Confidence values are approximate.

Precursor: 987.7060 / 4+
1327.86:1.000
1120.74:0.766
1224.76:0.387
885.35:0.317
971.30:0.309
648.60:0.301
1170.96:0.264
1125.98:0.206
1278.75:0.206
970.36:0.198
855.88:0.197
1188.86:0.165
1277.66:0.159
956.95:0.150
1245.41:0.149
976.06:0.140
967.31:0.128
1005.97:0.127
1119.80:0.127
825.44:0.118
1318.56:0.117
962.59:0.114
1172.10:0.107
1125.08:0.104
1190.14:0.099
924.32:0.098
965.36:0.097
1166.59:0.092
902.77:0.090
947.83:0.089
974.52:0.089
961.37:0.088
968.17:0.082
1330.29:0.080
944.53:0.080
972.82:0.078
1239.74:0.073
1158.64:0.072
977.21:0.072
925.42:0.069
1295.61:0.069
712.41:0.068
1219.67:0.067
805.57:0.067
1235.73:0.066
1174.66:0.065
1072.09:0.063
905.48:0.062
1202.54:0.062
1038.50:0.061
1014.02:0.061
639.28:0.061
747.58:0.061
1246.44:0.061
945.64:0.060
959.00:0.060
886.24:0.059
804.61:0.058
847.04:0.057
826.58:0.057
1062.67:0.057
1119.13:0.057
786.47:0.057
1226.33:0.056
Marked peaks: none made
ID: unassigned
Measured neutral mass: 3946.795 Da

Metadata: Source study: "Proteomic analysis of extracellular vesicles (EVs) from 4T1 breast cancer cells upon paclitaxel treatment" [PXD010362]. The material is from Mus musculus. The sample: strain: 4T1; material: extracellular vesicles; treatment: vehicle (cremophor); time: 72 h; medium: EV-depleted medium with 5% FBS. The data come from LTQ Orbitrap Elite. Fragments were measured at unit resolution, so match them within 0.5 m/z.